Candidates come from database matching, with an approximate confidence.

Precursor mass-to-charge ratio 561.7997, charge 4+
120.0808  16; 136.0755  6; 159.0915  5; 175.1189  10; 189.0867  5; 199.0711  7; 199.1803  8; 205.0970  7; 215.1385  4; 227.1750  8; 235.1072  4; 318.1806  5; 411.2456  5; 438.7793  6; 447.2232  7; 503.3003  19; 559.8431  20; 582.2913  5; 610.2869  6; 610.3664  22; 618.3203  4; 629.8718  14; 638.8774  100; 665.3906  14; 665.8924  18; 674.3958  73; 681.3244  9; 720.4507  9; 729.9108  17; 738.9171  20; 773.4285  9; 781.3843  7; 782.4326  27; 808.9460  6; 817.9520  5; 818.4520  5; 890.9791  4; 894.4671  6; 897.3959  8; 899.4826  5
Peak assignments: [(638.88, "y11(2+)"), (674.40, "y12(2+)"), (782.43, "y14(2+)"), (610.37, "y10(2+)"), (559.84, "y9(2+)"), (738.92, "y13(2+)"), (503.30, "y8(2+)"), (665.89, "y12-H2O(2+)+i"), (729.91, "y13-H2O(2+)"), (120.08, "immonium F"), (629.87, "y11-H2O(2+)"), (665.39, "y12-H2O(2+)"), (175.12, "y1"), (720.45, "y6"), (681.32, "b6"), (773.43, "y14-H2O(2+)"), (897.40, "b8"), (447.22, "b4"), (205.10, "b2"), (438.78, "y7(2+)"), (808.95, "y15-H2O(2+)"), (610.29, "b5"), (136.08, "immonium Y"), (818.45, "y15(2+)+i"), (411.25, "y3"), (582.29, "a5"), (318.18, "b3"), (899.48, "y16(2+)"), (817.95, "y15(2+)"), (215.14, "int. TL"), (235.11, "int. YA")]
Leading candidate: FGLEYASEAGTLERPVIVHR
Chance of being right: 99%
Alternative assignments: nothing close
Precursor error: -0.1 ppm | Explained intensity: 90% | Cleavages seen: 15 of 19 | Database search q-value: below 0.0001 | Protein: threonine--tRNA ligase (CHLRE_06g273300v5, A0A2K3DNH7) | Protein positions: 534-553 | Species: Chlamydomonas reinhardtii | Observed mass: 2243.170 Da | Residues whose order the peaks leave open: F1-G2, P15-I17, V18-H19

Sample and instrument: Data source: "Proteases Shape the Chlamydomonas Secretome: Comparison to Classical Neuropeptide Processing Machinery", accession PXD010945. The sample was taken from Chlamydomonas reinhardtii. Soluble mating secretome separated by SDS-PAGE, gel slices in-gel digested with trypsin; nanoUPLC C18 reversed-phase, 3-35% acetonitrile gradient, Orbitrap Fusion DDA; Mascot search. Recorded for this sample: material: soluble secretome of mating gametes; extract: SDS-PAGE gel slice, tryptic digest. Proteolysis: trypsin. The peptides were measured on Orbitrap Fusion.